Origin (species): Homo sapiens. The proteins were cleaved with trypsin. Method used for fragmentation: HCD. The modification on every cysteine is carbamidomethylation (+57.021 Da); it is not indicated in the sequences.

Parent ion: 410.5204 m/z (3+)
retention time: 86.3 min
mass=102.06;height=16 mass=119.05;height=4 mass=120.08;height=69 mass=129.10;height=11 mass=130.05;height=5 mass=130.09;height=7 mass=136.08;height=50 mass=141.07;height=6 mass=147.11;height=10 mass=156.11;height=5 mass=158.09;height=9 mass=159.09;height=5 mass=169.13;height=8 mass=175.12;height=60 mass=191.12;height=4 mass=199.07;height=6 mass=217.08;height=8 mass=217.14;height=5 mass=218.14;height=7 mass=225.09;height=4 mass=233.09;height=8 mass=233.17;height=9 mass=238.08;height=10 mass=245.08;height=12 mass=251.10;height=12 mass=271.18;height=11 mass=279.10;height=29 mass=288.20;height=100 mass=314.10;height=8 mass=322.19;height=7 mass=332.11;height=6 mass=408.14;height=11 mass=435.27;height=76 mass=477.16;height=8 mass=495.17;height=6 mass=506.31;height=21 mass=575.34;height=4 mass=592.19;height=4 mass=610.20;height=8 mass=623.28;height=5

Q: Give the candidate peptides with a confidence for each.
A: YDESDNAFIR
Match probability: 0.99

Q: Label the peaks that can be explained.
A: {"Imm-E": 102.06, "Imm-F": 120.08, "Imm-Y": 136.08, "y1-NH3": 158.09, "y1": 175.12, "int ES-H2O": 199.07, "int ES": 217.08, "y3++": 218.14, "int DE": 245.08, "a2": 251.10, "y2-NH3": 271.18, "b2": 279.10, "y2": 288.20, "int DES-H2O": 314.10, "int DES": 332.11, "b3": 408.14, "y3": 435.27, "b4-H2O": 477.16, "b4": 495.17, "y4": 506.31, "b5-H2O": 592.19, "b5": 610.20}